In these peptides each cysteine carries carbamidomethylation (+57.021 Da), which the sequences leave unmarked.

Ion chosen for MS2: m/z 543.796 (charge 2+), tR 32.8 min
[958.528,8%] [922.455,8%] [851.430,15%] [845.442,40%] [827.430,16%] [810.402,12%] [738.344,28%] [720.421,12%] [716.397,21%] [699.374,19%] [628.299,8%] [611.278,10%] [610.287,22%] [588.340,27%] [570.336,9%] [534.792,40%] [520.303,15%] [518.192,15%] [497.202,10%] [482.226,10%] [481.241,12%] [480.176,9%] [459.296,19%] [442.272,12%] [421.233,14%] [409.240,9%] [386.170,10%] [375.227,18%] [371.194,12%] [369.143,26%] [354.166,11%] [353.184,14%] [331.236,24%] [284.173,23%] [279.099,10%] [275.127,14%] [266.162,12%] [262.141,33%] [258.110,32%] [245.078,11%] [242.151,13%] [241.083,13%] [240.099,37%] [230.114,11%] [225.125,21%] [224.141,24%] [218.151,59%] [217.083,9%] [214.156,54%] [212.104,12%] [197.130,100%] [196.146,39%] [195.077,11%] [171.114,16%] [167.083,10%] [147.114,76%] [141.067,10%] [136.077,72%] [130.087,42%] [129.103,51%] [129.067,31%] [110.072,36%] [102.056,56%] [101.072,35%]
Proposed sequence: QLEQEQLAK [confident]
Mods: none | Calculated monoisotopic mass: 1085.5717 Da | Explained intensity: 58% | Protein match: ATP synthase subunit 4 (ATP4, Q59ZE0) | Observed mass: 1085.577 Da | Residues whose order the peaks leave open: none
Peak identities:
a1	101.07
E immonium	102.06
y1-H2O	129.10
y1-NH3	130.09
y1	147.11
a2	214.16
y2	218.15
b2-H2O	224.14
b2-NH3	225.13
internal-EQ-CO	230.11
internal-EQ-H2O	240.10
b2	242.15
internal-EQ	258.11
y3	331.24
b3-H2O	353.18
b3-NH3	354.17
b3	371.19
internal-QEQ	386.17
y4-NH3	442.27
y4	459.30
b4-H2O	481.24
b4-NH3	482.23
prec-H2O^2	534.79
y5	588.34
b5-H2O	610.29
b5	628.30
y6-NH3	699.37
y6	716.40
b6-H2O	738.34
y7-H2O	827.43
y7	845.44
b7-H2O	851.43
y8	958.53

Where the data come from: Organism of origin: Candida albicans. The sample: material: isolated mitochondria; extract: FASP trypsin digest. Digestion enzyme: trypsin. Which instrument and fragmentation? LTQ Orbitrap Elite and HCD.